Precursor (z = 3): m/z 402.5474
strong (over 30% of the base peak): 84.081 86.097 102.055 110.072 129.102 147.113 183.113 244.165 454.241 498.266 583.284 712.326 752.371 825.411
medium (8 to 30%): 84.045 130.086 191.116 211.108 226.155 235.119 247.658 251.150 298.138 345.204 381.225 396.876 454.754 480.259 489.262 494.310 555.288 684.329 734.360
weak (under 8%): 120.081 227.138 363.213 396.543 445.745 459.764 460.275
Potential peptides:
1. (pyro)-QVSREEIHPK (0.99)
Chemical formula: C52H84N16O17
Theoretical neutral mass: 1204.6200 Da
Error: +0.3 ppm
Protein match: Zinc finger protein 462 (ZNF462, Q96JM2)
Residues: 2445-2454
Measured neutral mass: 1204.620 Da
Order taken from the database: Q1-V2
Annotation:
  84.045 a1
  84.081 K-NH3 immonium
  86.097 L/I immonium
  102.055 E immonium
  110.072 H immonium
  129.102 y1-H2O
  130.086 y1-NH3
  147.113 y1
  183.113 a2
  191.116 y3^2+
  211.108 b2
  226.155 y2-H2O
  227.138 y2-NH3
  235.119 internal HP
  244.165 y2
  247.658 y4^2+
  251.150 internal IH
  298.138 b3
  363.213 y3-H2O
  381.225 y3
  396.543 parent-H2O^3+
  396.876 parent-NH3^3+
  445.745 y7-H2O^2+
  454.241 b4
  454.754 y7^2+
  489.262 y8-H2O^2+
  494.310 y4
  498.266 y8^2+
  555.288 a5
  583.284 b5
  684.329 a6
  712.326 b6
  825.411 b7

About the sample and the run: The sample under study is from Homo sapiens. Conditions of this sample: strain: U2OS; treatment: hydroxyurea; time: 2 h; extract: His10-SUMO-2 conjugate purification (denaturing). For digestion, trypsin was used. Fragmentation = HCD.